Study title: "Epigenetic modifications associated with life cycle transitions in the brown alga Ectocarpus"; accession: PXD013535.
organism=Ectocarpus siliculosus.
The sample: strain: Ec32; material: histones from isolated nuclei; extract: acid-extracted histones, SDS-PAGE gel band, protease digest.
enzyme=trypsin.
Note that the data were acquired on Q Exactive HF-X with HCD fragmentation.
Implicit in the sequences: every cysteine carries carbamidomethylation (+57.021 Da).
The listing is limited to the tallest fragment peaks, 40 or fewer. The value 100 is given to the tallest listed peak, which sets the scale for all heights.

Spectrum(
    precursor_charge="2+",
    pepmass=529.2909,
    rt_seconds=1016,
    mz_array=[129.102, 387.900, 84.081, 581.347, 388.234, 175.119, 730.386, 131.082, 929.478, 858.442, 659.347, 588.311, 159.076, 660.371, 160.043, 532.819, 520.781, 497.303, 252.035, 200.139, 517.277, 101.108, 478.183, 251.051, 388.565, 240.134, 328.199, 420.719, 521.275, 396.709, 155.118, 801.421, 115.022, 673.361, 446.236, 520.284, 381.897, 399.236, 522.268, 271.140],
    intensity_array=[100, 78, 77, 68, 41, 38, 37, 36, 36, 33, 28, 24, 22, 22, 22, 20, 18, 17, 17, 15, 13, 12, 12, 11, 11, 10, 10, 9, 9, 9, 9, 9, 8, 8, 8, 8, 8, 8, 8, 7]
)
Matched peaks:
- y1+, 175.119
- y4+, 446.236
- y5+, 517.277
- y6+, 588.311
- y7+, 659.347
- y8+, 730.386
- y9+, 858.442
- y10+, 929.478
- b2+, 200.139
- b3+, 328.199
- b4+, 399.236
- y9-H2O++, 420.719
- a1+, 101.108
- p-H2O++, 520.284
- p-NH3++, 520.781
- AQA internal, 271.140
- imm(K-NH3), 84.081
Candidate sequences:
1. KAQAAAAAAER | very high
Modifications: none; Formula: C43H76N16O15; Mass error: -0.3 ppm; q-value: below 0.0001; From protein: Uncharacterized protein (Esi_0015_0135, D8LFM2); Taxon: Ectocarpus siliculosus; Order not shown by the fragments: A8-E10